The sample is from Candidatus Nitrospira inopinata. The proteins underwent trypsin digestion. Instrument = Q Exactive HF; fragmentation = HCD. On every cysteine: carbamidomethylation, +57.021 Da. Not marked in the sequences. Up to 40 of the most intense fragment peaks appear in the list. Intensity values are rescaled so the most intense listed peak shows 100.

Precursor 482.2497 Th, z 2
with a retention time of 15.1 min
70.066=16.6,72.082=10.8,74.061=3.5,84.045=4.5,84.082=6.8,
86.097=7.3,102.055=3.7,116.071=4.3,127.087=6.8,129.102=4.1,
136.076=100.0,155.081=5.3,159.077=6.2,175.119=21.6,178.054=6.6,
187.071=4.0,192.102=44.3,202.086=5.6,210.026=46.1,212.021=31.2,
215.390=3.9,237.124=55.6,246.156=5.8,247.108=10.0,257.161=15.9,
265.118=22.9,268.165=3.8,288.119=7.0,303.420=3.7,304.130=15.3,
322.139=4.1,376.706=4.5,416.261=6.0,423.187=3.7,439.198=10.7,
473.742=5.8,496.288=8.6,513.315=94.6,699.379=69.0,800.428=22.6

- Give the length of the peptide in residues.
  A total of 9 residues.

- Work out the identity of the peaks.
  175.119	y1
246.156	y2
416.261	y4
513.315	y5
257.161	y5 2+
699.379	y7
800.428	y8
265.118	b2
322.139	b3
496.288	y5-NH3
247.108	b2-H2O
304.130	b3-H2O
237.124	a2
127.087	internal PG-CO
155.081	internal PG
159.077	internal TG
187.071	internal GE
268.165	internal PGI
288.119	internal TGE
70.066	immonium P
74.061	immonium T
84.045	immonium E-H2O
86.097	immonium L/I
102.055	immonium E
136.076	immonium Y

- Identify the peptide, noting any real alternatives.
  YTGEPGIAR
Estimated confidence: 0.99

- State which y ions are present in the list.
  y1, y2, y4, y5, y7 and y8.

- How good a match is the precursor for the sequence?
  The calculated m/z is 482.2483, so the error is +2.8 ppm.

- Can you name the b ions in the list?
  b2 and b3.